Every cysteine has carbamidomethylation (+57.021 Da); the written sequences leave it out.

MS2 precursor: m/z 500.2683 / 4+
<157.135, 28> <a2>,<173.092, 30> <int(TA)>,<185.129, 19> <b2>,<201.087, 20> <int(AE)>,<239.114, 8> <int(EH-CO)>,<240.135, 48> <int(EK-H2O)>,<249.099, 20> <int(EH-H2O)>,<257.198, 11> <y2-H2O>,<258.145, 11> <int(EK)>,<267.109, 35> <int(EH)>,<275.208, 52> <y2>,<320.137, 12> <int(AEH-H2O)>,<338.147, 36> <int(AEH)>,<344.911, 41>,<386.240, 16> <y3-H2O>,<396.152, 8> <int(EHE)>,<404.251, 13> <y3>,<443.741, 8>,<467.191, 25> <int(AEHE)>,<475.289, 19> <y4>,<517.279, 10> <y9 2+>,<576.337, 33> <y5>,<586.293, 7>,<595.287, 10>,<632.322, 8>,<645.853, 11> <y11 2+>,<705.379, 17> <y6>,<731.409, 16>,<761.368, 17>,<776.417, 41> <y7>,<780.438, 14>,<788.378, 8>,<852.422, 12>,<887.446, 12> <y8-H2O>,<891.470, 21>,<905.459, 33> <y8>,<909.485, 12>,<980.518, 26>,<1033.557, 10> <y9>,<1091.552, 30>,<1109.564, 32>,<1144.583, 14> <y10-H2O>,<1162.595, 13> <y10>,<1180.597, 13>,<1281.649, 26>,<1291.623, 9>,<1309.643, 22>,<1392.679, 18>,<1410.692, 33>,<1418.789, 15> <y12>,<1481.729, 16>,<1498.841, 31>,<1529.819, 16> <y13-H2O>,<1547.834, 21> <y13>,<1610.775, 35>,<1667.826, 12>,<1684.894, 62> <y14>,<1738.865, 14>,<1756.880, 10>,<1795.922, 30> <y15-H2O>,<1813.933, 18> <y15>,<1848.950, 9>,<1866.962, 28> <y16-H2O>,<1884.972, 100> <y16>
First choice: IAEHEKKEKEAETAEKK
Assignment confidence: almost certain
PTMs: none | Calculated monoisotopic mass: 1997.0429 Da | Mass error: +0.6 ppm | Intensity explained: 64% | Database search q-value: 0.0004 | From protein: Proteasome subunit alpha type-4 (pas-3, Q9N599) | Position in protein: 234-250 | Measured neutral mass: 1997.044 Da | Residues whose order the peaks leave open: none

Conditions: The sample derives from Caenorhabditis elegans. Protein digestion was performed with chymotrypsin.